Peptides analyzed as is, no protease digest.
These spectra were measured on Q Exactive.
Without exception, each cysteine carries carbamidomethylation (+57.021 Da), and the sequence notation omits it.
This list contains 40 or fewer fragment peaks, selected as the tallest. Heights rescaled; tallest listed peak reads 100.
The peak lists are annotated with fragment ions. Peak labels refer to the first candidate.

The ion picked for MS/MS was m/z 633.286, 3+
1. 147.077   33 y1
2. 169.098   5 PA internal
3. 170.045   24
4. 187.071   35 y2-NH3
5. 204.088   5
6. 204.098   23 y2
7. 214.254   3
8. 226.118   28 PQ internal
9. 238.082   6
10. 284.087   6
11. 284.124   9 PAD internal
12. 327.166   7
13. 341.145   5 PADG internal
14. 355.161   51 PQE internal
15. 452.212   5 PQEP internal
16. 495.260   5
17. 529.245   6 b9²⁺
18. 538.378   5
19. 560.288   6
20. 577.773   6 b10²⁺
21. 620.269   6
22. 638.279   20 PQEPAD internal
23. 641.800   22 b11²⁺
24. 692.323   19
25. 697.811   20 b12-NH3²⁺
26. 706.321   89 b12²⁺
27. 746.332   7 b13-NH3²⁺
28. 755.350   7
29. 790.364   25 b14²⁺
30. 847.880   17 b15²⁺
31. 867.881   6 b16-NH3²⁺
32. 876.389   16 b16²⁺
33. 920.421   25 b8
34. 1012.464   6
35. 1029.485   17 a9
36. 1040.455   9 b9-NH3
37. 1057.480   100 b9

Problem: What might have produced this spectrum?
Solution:
#1 QANRYSEAHPQEPADGQ: secure, 99%

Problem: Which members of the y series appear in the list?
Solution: y1 and y2.

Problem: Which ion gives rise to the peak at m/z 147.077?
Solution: m/z 147.077 corresponds to y1, i.e. the last residue (Q), charge 1+.

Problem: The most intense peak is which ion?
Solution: The peak at m/z 1057.480 is the ion b9, which here means the first 9 residues (QANRYSEAH), charge 1+.

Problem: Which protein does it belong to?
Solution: Sulfhydryl oxidase 1 (Qsox1, Q8BND5, Mus musculus), residues 420 to 436.